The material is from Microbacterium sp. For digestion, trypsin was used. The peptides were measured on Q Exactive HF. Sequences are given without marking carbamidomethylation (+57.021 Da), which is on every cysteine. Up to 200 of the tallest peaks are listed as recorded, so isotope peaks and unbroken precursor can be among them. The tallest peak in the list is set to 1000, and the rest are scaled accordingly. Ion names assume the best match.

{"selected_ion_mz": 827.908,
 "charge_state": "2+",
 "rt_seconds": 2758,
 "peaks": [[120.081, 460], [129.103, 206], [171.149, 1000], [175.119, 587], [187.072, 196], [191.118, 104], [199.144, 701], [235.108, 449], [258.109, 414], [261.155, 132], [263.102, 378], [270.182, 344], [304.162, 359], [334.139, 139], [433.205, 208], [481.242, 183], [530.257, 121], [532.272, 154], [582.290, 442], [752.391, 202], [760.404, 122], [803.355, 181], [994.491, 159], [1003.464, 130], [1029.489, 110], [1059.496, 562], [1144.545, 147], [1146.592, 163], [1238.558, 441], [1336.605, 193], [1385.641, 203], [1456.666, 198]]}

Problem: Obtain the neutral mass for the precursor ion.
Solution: The value is 1653.801 Da, the product of (m/z − 1.00728) and 2.

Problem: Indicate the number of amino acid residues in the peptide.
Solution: Residue count: 15.

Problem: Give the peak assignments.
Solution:
261.155 y2
481.242 y4
582.290 y5
752.391 y7
994.491 y9
1238.558 y11
1385.641 y12
1456.666 y13
199.144 b2
270.182 b3
532.272 b5
129.103 y1-H2O
171.149 a2
235.108 FD-CO internal
263.102 FD internal
334.139 AFD internal
433.205 VAFD internal
120.081 immonium F

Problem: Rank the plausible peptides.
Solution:
* VVAFDENQAVTGYNK, 0.99

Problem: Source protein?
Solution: APC family permease (PWF71_11540, A0AAJ5SGP1, Microbacterium maritypicum), residues 452 to 466; number of other genes with the same peptide: 2.

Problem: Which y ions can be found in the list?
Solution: y2, y4, y5, y7, y9, y11, y12 and y13.